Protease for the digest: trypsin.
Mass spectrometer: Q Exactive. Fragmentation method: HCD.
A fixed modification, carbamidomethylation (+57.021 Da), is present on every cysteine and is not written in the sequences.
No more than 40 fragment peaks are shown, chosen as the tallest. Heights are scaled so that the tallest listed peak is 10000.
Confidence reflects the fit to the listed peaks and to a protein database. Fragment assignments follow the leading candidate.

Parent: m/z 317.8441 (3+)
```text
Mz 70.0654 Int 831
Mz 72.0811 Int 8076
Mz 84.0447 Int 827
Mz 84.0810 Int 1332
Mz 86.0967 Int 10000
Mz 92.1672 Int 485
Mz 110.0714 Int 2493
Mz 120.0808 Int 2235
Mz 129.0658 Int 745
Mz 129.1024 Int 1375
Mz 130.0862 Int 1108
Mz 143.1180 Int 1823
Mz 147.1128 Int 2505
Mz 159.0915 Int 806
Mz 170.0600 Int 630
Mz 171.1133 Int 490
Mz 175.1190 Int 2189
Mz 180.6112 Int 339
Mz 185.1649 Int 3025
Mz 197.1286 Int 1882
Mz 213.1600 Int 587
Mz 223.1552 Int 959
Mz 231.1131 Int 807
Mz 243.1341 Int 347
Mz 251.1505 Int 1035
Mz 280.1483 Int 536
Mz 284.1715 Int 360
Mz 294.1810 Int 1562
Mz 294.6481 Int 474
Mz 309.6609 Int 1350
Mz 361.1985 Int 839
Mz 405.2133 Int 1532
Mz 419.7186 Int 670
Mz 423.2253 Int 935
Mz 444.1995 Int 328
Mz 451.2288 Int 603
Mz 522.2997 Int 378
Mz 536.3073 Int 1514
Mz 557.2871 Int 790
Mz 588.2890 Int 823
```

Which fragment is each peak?
  84.04 imm. E-H2O
  86.10 imm. L/I
  110.07 imm. H
  120.08 imm. F
  175.12 y1
  223.16 a2
  251.15 b2
  280.15 y6^3
  294.65 y4^2
  419.72 y6^2
  451.23 y3
  588.29 y4

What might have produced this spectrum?
LHLHFER, probability 0.99